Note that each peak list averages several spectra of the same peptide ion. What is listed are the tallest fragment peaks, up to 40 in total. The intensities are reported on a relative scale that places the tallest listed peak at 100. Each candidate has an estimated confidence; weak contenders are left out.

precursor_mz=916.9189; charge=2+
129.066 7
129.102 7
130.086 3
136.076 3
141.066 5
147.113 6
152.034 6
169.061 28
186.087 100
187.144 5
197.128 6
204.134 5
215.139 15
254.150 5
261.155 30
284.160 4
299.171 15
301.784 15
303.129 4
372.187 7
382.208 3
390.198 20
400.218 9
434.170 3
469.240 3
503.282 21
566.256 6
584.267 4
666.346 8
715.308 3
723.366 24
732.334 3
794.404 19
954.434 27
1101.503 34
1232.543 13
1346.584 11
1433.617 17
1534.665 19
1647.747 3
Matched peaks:
mz,ion
129.066,internal AG
129.102,y1-H2O
130.086,y1-NH3
136.076,imm(Y)
147.113,y1
169.061,b2-NH3
186.087,b2
187.144,internal IT-CO
197.128,internal IT-H2O
204.134,y2
215.139,internal IT
261.155,y3
299.171,b3
303.129,internal TSN
372.187,y4-H2O
382.208,b4-H2O
390.198,y4
400.218,b4
434.170,internal TSNM
469.240,b5-H2O
503.282,y5
584.267,b6-NH3
666.346,y6
715.308,b7-NH3
723.366,y7
732.334,b7
794.404,y8
954.434,y9
1101.503,y10
1232.543,y11
1346.584,y12
1433.617,y13
1534.665,y14
1647.747,y15
Putative peptide: GQITSNMFC[+57.0215]AGYLEGGK
Est. probability: 99%
Other candidates: -
Theoretical neutral mass: 1831.8233 Da
Explained intensity: 92%
Cleavages seen: 15 of 16
Residues the ladder does not order: G1-Q2

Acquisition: This one is from Escherichia coli. For these spectra the fragmentation method was HCD.